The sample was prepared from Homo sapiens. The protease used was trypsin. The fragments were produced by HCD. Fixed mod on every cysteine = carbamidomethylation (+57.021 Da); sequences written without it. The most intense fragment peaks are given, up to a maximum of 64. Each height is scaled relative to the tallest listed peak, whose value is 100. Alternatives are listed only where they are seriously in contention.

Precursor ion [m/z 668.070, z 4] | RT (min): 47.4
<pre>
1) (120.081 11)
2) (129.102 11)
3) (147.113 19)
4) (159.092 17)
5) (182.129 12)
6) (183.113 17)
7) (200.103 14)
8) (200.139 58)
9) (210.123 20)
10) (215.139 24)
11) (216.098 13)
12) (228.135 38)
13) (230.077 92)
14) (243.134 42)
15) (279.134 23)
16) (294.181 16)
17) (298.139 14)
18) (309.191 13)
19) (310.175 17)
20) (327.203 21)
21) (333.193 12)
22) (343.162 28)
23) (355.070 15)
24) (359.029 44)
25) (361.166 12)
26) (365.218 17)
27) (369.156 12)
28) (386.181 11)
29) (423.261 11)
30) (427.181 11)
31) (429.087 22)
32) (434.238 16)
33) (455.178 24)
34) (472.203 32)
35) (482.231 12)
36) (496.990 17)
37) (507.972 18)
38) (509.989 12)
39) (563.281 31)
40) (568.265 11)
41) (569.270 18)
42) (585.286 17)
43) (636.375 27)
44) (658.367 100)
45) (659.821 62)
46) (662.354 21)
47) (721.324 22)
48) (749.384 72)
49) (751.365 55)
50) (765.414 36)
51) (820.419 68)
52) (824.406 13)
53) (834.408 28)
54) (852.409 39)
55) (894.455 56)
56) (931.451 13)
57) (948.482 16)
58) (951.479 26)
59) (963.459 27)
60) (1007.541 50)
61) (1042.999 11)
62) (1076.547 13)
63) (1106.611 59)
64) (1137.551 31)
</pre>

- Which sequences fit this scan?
  DNLELPSAEHQAIESSQASVETWK - 99%

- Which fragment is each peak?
  129.102,y1-H2O
147.113,y1
159.092,Imm-W
230.077,b2
333.193,y2
343.162,b3
434.238,y3
455.178,b4-NH3
472.203,b4
563.281,y4
568.265,b5-NH3
585.286,b5
662.354,y5
749.384,y6
751.365,b7-H2O
820.419,y7
852.409,b16-H2O++
931.451,y8-NH3
948.482,y8
1042.999,y19++

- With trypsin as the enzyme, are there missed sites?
  None were missed.

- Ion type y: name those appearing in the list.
  y1, y2, y3, y4, y5, y6, y7, y8 and y19.

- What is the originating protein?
  Splicing factor ESS-2 homolog (ESS2, Q96DF8), residues 194 to 217.

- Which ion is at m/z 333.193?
  At m/z 333.193: y2, corresponding to the last 2 residues (WK), charge 1+.